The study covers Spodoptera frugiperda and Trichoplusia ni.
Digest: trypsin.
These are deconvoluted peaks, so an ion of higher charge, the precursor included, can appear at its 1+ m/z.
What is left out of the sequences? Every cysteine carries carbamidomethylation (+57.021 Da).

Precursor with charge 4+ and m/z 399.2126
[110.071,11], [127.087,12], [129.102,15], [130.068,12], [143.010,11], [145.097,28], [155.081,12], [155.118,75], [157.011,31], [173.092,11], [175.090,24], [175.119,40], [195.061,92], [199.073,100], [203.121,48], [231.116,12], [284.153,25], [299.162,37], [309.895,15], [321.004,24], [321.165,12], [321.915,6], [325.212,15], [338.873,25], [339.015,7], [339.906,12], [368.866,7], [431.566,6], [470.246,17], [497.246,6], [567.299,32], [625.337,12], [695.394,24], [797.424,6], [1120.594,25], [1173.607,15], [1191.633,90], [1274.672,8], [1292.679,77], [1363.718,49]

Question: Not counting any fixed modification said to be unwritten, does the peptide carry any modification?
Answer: No modification to report.

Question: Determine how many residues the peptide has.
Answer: Residues: 15.

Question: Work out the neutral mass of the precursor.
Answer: Subtract 1.00728 from the m/z and multiply the result by 4: 1592.821 Da.

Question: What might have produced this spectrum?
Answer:
1. VMATAGRPDKPASHR (confidence 99%)

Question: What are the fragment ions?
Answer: y(1) (175.119) | y(4) (470.246) | y(5) (567.299) | y(5)^2 (284.153) | y(6) (695.394) | y(10) (1120.594) | y(11) (1191.633) | y(12) (1292.679) | y(12)^3 (431.566) | y(13) (1363.718) | b(2) (231.116) | y(12)-18 (1274.672) | a(2) (203.121) | int. AT-28 (145.097) | int. AT-18 (155.081) | int. AT (173.092) | Imm-H (110.071)

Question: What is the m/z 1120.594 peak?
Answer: m/z 1120.594, ion y(10), the last 10 residues (GRPDKPASHR), charge 1+.